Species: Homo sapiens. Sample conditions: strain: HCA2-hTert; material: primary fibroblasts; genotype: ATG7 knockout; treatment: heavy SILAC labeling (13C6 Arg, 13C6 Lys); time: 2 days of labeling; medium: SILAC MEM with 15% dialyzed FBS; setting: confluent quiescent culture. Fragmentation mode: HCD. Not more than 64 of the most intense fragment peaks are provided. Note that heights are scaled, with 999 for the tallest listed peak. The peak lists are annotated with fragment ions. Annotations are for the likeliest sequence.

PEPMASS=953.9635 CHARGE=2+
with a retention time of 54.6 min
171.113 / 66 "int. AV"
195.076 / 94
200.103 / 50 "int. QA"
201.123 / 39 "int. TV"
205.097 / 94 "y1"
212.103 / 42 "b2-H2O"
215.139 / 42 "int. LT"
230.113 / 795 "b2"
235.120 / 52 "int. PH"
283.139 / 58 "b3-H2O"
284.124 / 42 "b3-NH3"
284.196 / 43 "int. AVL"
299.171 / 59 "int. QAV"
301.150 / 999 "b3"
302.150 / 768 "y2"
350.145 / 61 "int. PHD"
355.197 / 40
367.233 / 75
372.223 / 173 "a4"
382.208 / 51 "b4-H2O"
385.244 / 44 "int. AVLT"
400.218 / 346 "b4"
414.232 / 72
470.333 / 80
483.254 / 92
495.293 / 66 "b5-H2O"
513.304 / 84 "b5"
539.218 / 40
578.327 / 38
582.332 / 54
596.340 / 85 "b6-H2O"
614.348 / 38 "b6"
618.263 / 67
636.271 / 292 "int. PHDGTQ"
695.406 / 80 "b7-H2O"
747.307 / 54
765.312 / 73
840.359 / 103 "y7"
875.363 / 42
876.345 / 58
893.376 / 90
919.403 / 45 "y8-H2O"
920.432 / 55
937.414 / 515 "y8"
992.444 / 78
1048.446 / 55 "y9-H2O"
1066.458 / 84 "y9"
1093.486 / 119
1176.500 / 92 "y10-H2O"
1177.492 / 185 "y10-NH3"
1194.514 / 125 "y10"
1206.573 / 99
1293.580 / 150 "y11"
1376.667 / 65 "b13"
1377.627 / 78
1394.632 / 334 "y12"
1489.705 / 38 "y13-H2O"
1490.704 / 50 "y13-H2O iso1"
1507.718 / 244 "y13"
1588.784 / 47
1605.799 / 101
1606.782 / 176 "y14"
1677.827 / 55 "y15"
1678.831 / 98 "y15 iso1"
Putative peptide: TQAVLTVQEPHDGTQPW
Assignment confidence: firm
Alternatives: n/a
Modified residues: none | Intensity explained: 82% | Cleavages seen: 12 of 16 | Protein: Myosin light chain kinase, smooth muscle (MYLK, Q15746) | Position in protein: 706-722 | Protein's organism: Homo sapiens | Observed mass: 1905.912 Da